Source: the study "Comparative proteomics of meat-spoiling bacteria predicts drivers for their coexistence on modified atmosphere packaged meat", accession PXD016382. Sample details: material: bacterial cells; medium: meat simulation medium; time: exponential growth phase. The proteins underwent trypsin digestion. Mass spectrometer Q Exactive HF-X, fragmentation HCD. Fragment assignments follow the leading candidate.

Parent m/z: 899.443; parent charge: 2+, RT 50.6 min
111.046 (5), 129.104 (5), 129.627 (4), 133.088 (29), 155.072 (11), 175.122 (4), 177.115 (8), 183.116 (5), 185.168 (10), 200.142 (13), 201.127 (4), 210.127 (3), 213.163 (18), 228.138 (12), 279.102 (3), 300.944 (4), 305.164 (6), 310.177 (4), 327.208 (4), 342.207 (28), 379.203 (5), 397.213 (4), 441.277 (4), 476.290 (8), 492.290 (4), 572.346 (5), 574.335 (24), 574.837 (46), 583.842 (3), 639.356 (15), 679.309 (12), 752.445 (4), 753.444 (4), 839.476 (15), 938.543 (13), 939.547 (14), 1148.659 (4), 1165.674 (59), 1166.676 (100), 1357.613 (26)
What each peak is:
1357.613: y13
679.309: y13²⁺
213.163: b2 +LV
342.207: b3 +E
441.277: b4 +V
129.104: y1-H2O
185.168: a2
Possible identities:
1) LVEVPSGTDEMFASSTK (60%)
2) anything else (40%)
Precursor neutral mass: 1796.871 Da